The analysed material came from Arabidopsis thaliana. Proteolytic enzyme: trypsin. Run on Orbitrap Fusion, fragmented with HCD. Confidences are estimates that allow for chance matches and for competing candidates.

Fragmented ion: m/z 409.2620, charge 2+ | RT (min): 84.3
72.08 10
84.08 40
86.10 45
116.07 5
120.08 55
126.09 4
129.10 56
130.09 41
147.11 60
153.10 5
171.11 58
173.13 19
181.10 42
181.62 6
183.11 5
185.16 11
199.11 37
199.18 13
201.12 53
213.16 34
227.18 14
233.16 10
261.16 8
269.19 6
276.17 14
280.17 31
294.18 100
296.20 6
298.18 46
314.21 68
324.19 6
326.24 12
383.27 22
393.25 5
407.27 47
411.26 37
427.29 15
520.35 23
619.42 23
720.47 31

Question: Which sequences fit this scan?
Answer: PTVIIFK
Estimated probability: 99%

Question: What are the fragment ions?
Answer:
- 147.11: y1
- 294.18: y2
- 407.27: y3
- 520.35: y4
- 619.42: y5
- 720.47: y6
- 199.11: b2
- 298.18: b3
- 411.26: b4
- 129.10: y1-H2O
- 130.09: y1-NH3
- 276.17: y2-H2O
- 181.10: b2-H2O
- 280.17: b3-H2O
- 393.25: b4-H2O
- 171.11: a2
- 383.27: a4
- 173.13: internal-TV-CO
- 183.11: internal-TV-H2O
- 185.16: internal-VI-CO
- 199.18: internal-II-CO
- 201.12: internal-TV
- 213.16: internal-VI
- 227.18: internal-II
- 233.16: internal-IF-CO
- 261.16: internal-IF
- 296.20: internal-TVI-H2O
- 314.21: internal-TVI
- 326.24: internal-VII
- 427.29: internal-TVII
- 72.08: Imm-V
- 84.08: Imm-K-NH3
- 86.10: Imm-L/I
- 120.08: Imm-F

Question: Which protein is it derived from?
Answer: Thioredoxin M4, chloroplastic (At3g15360, Q9SEU6), residues 160 to 166; it is shared, with other genes numbering 1.

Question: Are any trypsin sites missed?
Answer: There are none.